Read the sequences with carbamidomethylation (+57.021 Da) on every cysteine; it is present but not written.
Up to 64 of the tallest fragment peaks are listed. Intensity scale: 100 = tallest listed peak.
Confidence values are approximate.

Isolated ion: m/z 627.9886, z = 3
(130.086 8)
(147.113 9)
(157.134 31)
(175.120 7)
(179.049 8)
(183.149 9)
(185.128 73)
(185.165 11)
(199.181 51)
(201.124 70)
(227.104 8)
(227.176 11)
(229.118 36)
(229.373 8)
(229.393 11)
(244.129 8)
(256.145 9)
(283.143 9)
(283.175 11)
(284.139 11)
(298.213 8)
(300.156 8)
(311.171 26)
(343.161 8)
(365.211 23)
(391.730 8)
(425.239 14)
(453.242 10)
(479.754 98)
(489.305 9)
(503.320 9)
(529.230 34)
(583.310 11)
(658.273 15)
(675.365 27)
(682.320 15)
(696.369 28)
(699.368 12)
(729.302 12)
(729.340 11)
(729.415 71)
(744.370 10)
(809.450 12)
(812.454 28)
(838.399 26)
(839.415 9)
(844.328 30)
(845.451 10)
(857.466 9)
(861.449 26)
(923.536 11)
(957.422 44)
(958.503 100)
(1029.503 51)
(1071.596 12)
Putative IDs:
1) DLKLDNILLDAEGHCR 99%
PTMs: only the fixed ones
Precursor error: +1.3 ppm
Intensity explained: 21%
Source protein: Protein kinase C-like 1B (pkc-1, P34885)
Taxon: Caenorhabditis elegans
Observed mass: 1880.944 Da
Peak assignments: 175.120 y1, 529.230 y4, 658.273 y5, 957.422 y8, 229.118 b2, 699.368 b6, 812.454 b7, 201.124 a2, 300.156 int LDA, 343.161 int LDN

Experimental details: Derived from Caenorhabditis elegans. The sample: material: whole animals, neuronal proteins labelled by TurboID; genotype: pan-neuronal pkc-1(A160E) gain of function; pan-neuronal TurboID; time: young adult; extract: streptavidin-enriched proteins, total peptides. Protease used: trypsin. The instrument was Q Exactive HF, and the fragmentation method was HCD.